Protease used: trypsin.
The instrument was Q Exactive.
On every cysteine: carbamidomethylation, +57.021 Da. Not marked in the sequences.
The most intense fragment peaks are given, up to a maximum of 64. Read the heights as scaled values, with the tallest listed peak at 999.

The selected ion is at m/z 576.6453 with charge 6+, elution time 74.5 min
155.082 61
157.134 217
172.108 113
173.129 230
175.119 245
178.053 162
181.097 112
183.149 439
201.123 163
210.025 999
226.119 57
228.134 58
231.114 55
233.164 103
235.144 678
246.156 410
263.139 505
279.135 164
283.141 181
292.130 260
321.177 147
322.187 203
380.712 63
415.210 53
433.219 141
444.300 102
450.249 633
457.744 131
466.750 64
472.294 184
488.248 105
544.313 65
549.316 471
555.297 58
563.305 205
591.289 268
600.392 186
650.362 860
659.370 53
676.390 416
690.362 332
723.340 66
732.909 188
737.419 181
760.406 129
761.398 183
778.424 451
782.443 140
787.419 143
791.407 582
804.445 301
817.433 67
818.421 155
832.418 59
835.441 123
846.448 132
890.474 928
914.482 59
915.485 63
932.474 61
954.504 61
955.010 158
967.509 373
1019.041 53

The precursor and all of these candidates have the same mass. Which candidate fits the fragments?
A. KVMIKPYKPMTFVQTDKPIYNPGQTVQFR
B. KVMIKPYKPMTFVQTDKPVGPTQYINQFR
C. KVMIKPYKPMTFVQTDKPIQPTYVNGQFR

Answer: A
Looking at matched b and y ions, we get 14 for A, 9 for B and 9 for C.

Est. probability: 99%
Ions assigned: 650.362: y5; 450.249: y3; 549.316: y4; 778.424: y6; 175.119: y1; 322.187: y2; 732.909: b12²⁺; 600.392: b5; 472.294: b4; 761.398: y6-NH3; 283.141: internal-PGQ; 818.421: y7-NH3; 433.219: y3-NH3; 782.443: b13²⁺; 457.744: y8-H2O²⁺; 760.406: y6-H2O; 835.441: y7; 488.248: internal-PIYN; 444.300: a4; 817.433: y7-H2O; 466.750: y8²⁺; 380.712: y6-H2O²⁺; 915.485: y8-H2O isotope; 954.504: b16²⁺; 914.482: y8-H2O; 555.297: y28⁶⁺; 228.134: b4-NH3²⁺; 659.370: b11²⁺